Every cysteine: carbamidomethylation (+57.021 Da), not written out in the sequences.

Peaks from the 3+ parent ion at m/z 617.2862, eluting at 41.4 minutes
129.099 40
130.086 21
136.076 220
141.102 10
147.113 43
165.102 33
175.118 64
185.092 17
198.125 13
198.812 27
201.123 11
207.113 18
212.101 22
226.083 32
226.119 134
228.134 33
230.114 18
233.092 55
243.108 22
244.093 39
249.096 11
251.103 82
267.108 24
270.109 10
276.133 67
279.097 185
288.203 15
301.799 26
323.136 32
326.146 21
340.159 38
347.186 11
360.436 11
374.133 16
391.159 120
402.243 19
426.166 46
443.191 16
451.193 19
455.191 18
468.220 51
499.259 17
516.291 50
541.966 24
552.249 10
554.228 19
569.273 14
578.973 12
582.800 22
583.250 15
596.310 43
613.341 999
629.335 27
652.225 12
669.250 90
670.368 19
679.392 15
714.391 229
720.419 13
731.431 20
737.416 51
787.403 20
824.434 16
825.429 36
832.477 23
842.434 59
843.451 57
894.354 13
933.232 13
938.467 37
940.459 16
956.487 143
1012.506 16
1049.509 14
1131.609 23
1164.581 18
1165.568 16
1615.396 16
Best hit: YDFQDPQNQTPNNLR (prob. 0.99)
Elemental formula: C79H116N24O28
Monoisotopic mass: 1848.8391 Da
Intensity explained: 77%
Cleavages seen: 12 of 14
Precursor neutral mass: 1848.837 Da
Order not fixed by the main ion series: Y1-D2, P6-Q7
Fragment matches: 613.34 [y5], 714.39 [y6], 136.08 [imm(Y)], 279.10 [b2], 956.49 [y8], 226.12 [PQ internal], 391.16 [DFQ internal], 669.25 [b5], 251.10 [a2], 276.13 [FQ internal], 175.12 [y1], 842.43 [y7], 468.22 [PQNQ internal], 516.29 [y4], 426.17 [b3], 596.31 [y5-NH3], 244.09 [QD internal], 340.16 [PQN internal], 938.47 [y8-H2O], 825.43 [y7-NH3], 228.13 [NL internal], 212.10 [PN internal], 582.80 [y10-NH3 2+], 243.11 [QN internal], 326.15 [PNN internal], 402.24 [y3], 554.23 [b4], 455.19 [DPQN internal], 1164.58 [y10-NH3], 230.11 [QT internal], 499.26 [y4-NH3], 824.43 [y7-H2O], 288.20 [y2], 198.13 [PQ-CO internal], 894.35 [b7], 652.23 [b5-NH3]

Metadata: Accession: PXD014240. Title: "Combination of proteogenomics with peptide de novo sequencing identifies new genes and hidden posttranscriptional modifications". Species: Sordaria macrospora. Proteins were cut into peptides with trypsin.